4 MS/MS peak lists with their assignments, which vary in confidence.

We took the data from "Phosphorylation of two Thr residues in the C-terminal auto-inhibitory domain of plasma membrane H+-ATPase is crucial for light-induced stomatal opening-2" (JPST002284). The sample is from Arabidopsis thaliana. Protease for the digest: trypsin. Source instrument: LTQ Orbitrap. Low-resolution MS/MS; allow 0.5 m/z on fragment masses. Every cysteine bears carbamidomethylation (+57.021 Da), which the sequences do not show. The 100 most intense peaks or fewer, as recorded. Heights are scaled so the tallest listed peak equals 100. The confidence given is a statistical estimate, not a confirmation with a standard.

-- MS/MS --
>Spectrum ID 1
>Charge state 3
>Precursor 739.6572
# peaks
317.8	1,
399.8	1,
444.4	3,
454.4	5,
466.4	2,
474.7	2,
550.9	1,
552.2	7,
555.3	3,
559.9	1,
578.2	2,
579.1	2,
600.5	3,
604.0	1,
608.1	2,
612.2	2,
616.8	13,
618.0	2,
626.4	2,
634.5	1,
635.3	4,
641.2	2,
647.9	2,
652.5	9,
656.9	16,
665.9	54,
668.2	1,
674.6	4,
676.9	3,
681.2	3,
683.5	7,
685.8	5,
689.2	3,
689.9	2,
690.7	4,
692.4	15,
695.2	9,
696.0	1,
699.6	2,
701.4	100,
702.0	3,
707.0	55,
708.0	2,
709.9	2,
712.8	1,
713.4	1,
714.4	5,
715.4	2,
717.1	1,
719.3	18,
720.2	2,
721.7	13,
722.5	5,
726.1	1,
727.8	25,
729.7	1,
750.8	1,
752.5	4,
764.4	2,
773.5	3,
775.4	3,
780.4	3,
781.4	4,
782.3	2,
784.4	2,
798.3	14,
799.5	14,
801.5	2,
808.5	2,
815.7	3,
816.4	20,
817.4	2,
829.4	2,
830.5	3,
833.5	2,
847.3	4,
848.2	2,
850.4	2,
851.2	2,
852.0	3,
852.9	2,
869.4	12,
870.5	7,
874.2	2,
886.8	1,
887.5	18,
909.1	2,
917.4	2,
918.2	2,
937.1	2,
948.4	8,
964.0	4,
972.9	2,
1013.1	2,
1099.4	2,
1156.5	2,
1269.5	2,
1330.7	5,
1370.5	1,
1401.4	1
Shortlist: {"NGTQNTTVAPDGLTQS[+79.9663]PS[+79.9663]LR": "99%"}
Ions assigned: y4 (552.2), y5 (719.3), y6 (847.3), y7 (948.4), y7^2 (474.7), y11 (1330.7), y11^2 (665.9), y12^2 (701.4), y14^2 (801.5), y15^2 (852.0), b8 (816.4), b9 (887.5), b12 (1156.5), b14^2 (685.8), y4-H3PO4 (454.4), y7-H3PO4 (850.4), y11-H3PO4^2 (616.8), y11-H2O^2 (656.9), y12-H3PO4^2 (652.5), y12-H2O^2 (692.4), y13-H3PO4^2 (702.0), y14-H3PO4^2 (752.5), b8-H2O (798.3), b9-H2O (869.4), b14-H2O^2 (676.9), b16-H3PO4^2 (784.4), parent-H3PO4^3 (707.0), y5 iso1 (720.2), b8 iso1 (817.4), y6 iso1 (848.2)

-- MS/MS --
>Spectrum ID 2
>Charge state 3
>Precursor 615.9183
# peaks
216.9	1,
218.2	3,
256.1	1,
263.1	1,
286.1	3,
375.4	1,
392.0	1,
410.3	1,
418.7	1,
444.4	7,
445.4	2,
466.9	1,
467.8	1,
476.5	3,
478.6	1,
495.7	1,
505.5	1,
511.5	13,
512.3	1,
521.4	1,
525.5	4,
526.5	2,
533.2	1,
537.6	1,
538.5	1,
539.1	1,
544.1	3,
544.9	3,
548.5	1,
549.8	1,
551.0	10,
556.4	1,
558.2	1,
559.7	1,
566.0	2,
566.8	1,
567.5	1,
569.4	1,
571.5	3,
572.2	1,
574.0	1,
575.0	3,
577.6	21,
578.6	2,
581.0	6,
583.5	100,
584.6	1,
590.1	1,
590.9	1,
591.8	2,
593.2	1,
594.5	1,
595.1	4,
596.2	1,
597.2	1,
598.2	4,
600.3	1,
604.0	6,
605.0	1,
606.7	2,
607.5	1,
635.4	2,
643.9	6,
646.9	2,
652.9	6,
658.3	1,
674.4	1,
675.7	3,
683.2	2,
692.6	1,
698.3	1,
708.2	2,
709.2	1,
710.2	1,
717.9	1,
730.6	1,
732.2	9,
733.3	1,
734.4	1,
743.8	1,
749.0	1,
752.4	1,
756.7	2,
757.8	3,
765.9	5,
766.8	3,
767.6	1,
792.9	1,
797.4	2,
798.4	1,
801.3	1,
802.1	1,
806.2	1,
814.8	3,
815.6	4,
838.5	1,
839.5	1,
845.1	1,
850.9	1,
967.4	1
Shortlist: {"SES[+79.9663]LGHRSDVSS[+79.9663]PEAK": "50%", "S[+79.9663]ESLGHRSDVSS[+79.9663]PEAK": "30%", "SES[+79.9663]LGHRSDVS[+79.9663]SPEAK": "5%"}
Positional isomers that this scan does not fully resolve.
Ions assigned for the leading candidate: y2 (218.2), y4 (444.4), y7 (797.4), y13^2 (732.2), y14^2 (815.6), b10^2 (575.0), b14^2 (814.8), y14-H3PO4^3 (511.5), b3-H3PO4 (286.1), b9-H3PO4^2 (476.5), b12-H3PO4^2 (652.9), b14-H3PO4^2 (765.9), parent-H3PO4^3 (583.5), y4 iso1 (445.4), y7 iso1 (798.4)

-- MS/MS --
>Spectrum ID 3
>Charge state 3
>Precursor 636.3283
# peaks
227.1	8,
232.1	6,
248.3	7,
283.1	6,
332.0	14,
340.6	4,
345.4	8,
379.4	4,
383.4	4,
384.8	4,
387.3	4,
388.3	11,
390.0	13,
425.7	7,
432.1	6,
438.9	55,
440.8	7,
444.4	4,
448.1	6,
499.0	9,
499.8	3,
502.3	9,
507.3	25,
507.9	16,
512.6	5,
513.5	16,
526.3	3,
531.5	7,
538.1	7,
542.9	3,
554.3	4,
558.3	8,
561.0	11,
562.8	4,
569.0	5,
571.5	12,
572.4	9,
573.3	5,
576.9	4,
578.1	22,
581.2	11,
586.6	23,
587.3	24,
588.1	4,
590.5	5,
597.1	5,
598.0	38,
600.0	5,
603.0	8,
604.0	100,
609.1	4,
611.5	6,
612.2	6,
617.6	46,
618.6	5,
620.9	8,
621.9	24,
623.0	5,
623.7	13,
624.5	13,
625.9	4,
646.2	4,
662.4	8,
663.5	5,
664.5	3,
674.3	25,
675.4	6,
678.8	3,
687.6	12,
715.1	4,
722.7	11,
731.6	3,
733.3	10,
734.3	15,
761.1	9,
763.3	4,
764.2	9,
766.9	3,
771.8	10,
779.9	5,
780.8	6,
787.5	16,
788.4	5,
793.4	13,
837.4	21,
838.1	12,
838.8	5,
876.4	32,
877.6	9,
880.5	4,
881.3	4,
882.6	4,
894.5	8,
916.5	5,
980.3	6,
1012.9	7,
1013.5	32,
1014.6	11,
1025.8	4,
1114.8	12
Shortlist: {"RRS[+79.9663]ISITPEIGDDIVR": "65%", "RRSIS[+79.9663]ITPEIGDDIVR": "25%"}
Positional isomers that this scan does not fully resolve.
Ions assigned for the leading candidate: y3 (387.3), y4 (502.3), y6 (674.3), y7 (787.5), y8 (916.5), y9 (1013.5), y9^2 (507.3), y10^2 (558.3), b6 (793.4), b7 (894.5), b9^2 (561.0), b10^2 (617.6), b13^2 (761.1), b4-H3PO4^2 (248.3), b5-H2O (662.4), parent-H3PO4^3 (604.0), y6 iso1 (675.4), y7 iso1 (788.4), y9 iso1 (1014.6)

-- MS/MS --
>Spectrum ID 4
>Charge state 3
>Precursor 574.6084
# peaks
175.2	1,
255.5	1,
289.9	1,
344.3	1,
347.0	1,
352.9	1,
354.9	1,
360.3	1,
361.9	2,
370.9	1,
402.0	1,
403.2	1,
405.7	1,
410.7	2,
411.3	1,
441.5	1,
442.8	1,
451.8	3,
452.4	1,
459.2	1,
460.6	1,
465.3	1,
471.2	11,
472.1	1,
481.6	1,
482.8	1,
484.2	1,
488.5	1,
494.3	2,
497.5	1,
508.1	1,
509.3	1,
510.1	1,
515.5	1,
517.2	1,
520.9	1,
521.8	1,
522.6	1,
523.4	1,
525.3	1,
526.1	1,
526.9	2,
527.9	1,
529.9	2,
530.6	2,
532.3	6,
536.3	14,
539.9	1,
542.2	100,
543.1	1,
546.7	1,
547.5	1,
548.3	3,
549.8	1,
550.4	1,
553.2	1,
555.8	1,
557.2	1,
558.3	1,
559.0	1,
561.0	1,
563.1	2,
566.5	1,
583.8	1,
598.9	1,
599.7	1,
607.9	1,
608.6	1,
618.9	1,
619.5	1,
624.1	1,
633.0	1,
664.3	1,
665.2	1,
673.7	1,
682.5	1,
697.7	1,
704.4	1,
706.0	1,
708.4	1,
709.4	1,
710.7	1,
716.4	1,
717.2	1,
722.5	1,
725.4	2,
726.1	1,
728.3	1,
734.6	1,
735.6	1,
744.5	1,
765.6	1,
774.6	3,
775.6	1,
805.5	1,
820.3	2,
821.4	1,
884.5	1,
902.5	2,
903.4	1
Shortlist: {"GSS[+79.9663]PVRRPPPTGYDR": "70%", "GS[+79.9663]SPVRRPPPTGYDR": "20%"}
Positional isomers that this scan does not fully resolve.
Ions assigned for the leading candidate: y8 (902.5), y8^2 (451.8), y12^3 (471.2), y13^3 (526.9), b14^2 (774.6), b7-H3PO4^2 (361.9), parent-H3PO4^3 (542.2), y8 iso1 (903.4)